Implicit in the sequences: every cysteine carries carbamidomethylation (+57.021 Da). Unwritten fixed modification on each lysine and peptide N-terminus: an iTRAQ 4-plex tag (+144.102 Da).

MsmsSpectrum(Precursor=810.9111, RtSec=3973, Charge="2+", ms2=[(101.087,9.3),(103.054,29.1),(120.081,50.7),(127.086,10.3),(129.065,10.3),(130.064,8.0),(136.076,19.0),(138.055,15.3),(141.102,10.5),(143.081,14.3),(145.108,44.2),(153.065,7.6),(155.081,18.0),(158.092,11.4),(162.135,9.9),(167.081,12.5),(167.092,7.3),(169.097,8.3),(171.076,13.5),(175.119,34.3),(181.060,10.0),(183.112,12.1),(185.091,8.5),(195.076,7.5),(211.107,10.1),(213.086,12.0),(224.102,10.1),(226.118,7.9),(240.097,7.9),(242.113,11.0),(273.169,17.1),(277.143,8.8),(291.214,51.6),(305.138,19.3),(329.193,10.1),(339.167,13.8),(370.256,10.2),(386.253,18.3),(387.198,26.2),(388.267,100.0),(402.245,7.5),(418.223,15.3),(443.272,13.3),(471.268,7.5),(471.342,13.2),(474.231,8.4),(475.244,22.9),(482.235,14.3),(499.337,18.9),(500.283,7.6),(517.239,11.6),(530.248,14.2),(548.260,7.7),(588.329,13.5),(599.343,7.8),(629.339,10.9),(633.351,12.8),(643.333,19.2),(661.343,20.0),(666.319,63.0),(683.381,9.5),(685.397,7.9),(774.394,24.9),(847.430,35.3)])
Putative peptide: QLICDPSYIPDR
Confidence in the match: almost certain, 99%
Alternative assignments: none
Formula: C68[13C]3H113N18[15N]O22S
Mass error: -1.4 ppm
Backbone bonds with an ion: 7 of 11
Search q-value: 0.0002
Protein match: Rab GDP dissociation inhibitor alpha (GDI1, P31150)
Protein positions: 279-290
Organism: Homo sapiens
Precursor neutral mass: 1619.808 Da
Order taken from the database: C4-D5, P6-Y8, P10-D11
Fragment ions: Y immonium (136.08) | intact tag (145.11) | y1-NH3+ (158.09) | y1+ (175.12) | b1+ (273.17) | b2+ (386.25) | y3+ (387.20) | a3+ (471.34) | b3+ (499.34) | y4+ (500.28) | y11-NH3++ (666.32) | b5+ (774.39) | y7+ (847.43)

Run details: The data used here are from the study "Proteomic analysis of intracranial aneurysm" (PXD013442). This one is from Homo sapiens. Conditions of this sample: material: brain vessel tissue; groups in itraq mix: control and three intracranial aneurysm subgroups (pooled). The proteins were cleaved with trypsin. Mass spectrometer: LTQ Orbitrap. Fragmentation method: HCD.